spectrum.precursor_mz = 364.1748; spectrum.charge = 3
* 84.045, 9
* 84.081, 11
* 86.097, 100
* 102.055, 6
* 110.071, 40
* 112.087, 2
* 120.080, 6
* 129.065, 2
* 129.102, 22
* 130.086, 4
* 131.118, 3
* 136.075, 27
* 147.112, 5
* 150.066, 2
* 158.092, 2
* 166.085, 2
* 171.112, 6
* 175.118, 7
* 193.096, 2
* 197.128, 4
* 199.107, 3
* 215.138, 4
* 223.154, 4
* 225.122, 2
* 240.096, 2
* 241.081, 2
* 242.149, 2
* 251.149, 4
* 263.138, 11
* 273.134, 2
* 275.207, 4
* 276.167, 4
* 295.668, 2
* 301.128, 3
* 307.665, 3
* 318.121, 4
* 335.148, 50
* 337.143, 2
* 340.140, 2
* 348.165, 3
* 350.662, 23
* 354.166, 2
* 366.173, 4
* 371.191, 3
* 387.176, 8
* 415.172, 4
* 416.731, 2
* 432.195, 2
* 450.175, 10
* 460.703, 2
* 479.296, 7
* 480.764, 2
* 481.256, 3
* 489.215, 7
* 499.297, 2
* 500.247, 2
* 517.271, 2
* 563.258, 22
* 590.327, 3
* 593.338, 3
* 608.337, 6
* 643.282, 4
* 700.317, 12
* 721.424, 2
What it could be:
1. LGGYHLDC(+57.02)R	0.99
Chemical formula: C46H71N15O14S | Explained intensity: 66% | Bonds covered: 8 of 8 | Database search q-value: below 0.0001 | From protein: Guanylate cyclase (MEDL_20073, A0A8S3RGD5) | Position in protein: 1587-1595 | Organism: Mytilus edulis | Observed mass: 1089.503 Da
Fragment annotation:
86.097,L/I immonium
110.071,H immonium
112.087,R-NH3 immonium
136.075,Y immonium
158.092,y1-NH3
171.112,b2
175.118,y1
223.154,internal HL-CO
251.149,internal HL
273.134,internal YH-CO
301.128,internal YH
318.121,y2-NH3
335.148,y2
350.662,y5^2
366.173,internal HLD
415.172,internal GGYH
432.195,y6^2
450.175,y3
460.703,y7^2
489.215,y8^2
563.258,y4
700.317,y5

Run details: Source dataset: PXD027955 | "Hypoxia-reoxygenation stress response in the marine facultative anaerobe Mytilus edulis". The origin of the sample is Mytilus edulis. Sample details: material: digestive gland mitochondria; extract: phosphoprotein enrichment; treatment: normoxic control. Cleaved with trypsin. Data acquired on Q Exactive.